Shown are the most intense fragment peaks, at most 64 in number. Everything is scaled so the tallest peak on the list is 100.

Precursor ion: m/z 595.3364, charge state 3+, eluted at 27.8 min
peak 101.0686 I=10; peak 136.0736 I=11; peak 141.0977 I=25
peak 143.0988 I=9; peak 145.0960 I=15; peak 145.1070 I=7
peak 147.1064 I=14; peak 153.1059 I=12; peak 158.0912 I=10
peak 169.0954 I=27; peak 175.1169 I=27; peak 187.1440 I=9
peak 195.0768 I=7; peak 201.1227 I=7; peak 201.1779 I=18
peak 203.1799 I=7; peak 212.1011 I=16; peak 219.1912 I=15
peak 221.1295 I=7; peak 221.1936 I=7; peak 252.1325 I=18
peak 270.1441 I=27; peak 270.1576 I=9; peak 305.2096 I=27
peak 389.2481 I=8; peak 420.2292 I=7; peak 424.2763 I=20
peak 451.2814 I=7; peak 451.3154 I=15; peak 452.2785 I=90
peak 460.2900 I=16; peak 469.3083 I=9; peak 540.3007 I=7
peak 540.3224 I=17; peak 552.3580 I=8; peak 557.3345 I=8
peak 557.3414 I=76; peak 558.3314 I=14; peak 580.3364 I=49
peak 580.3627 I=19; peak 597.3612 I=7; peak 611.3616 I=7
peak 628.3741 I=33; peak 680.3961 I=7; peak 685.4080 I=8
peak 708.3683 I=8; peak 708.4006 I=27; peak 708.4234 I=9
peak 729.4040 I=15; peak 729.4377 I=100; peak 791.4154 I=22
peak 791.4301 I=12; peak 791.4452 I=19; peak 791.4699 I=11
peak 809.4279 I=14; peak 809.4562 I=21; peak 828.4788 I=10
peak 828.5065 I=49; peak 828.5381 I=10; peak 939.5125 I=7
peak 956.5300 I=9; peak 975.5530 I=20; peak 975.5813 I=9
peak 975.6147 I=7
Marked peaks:
  729.44 y7
  452.28 b1
  557.34 y5
  580.34 b2
  828.51 y8
  628.37 y6
  708.40 b3
  270.14 int(TAP)
  175.12 y1
  169.10 int(AP)
  809.46 b4
  975.55 y9
  252.13 int(TAP-H2O)
  540.32 y5-NH3
  460.29 y4
  791.43 b4-H2O
  158.09 y1-NH3
  956.53 b5
  389.25 y3
  680.40 a3
  611.36 y6-NH3
  201.12 int(VT)
Best candidate: [iTRAQ8plex]-FQQTFVTAPATLR (0.99)
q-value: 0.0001
Neutral mass: 1782.987 Da
Stretches of unproven order: T11-L12

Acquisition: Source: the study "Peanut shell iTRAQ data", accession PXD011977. Species sampled: Arachis hypogaea. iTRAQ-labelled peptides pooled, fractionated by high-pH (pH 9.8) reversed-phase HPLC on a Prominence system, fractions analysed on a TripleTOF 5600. Sample conditions: run type: fraction series; material: shell; extract: high-pH reversed-phase peptide fraction; itraq channels: mixed treatment conditions. enzyme=trypsin. Spectra were acquired on TripleTOF 5600.